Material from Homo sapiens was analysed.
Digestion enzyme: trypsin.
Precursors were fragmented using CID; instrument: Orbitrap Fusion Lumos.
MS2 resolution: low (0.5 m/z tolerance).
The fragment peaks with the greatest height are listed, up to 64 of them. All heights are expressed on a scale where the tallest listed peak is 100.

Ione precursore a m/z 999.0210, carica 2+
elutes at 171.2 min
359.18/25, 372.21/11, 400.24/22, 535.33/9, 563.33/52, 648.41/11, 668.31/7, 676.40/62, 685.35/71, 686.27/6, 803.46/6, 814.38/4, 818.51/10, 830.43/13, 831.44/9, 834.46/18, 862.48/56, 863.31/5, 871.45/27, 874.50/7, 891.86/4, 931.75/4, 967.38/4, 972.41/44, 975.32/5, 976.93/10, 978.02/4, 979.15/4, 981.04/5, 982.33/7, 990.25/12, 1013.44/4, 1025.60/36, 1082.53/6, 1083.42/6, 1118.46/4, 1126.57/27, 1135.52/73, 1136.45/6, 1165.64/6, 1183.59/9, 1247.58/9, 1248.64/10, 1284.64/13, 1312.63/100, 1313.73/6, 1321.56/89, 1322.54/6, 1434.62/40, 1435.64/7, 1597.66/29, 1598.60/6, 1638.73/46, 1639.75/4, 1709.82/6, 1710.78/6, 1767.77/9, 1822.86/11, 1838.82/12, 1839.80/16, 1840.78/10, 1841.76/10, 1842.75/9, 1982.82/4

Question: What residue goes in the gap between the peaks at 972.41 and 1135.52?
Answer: The match is tyrosine (Y): gap 163.11, residue mass 163.06.

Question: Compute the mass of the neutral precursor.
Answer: The m/z less the proton mass (1.00728), all multiplied by 2, is 1996.027 Da.

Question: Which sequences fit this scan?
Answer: [TMT6plex]-GLYLWYTGEPNDALR, 0.99

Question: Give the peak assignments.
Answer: 359.18 [y3 +ALR]; 685.35 [y6 +PND]; 814.38 [y7 +E]; 871.45 [y8 +G]; 972.41 [y9 +T]; 1135.52 [y10 +Y]; 1321.56 [y11 +W]; 1434.62 [y12 +L]; 1597.66 [y13 +Y]; 400.24 [b2 +[TMT6plex]-GL]; 563.33 [b3 +Y]; 676.40 [b4 +L]; 862.48 [b5 +W]; 1025.60 [b6 +Y]; 1126.57 [b7 +T]; 1183.59 [b8 +G]; 1312.63 [b9 +E]; 1638.73 [b12 +PND]; 1709.82 [b13 +A]; 1822.86 [b14 +L]; 668.31 [y6-NH3]; 1118.46 [y10-NH3]; 1165.64 [b8-H2O]; 372.21 [a2]; 535.33 [a3]; 648.41 [a4]; 834.46 [a5]; 1284.64 [a9]; 990.25 [precursor-H2O^2]; 686.27 [y6 M+1]; 863.31 [b5 M+1]; 1136.45 [y10 M+1]; 1313.73 [b9 M+1]; 1322.54 [y11 M+1]; 1435.64 [y12 M+1]; 1598.60 [y13 M+1]; 1639.75 [b12 M+1]

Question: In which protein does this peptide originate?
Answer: Tetratricopeptide repeat protein 21B (TTC21B, Q7Z4L5), residues 1030 to 1044.

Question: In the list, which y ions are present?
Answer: y3, y6, y7, y8, y9, y10, y11, y12 and y13.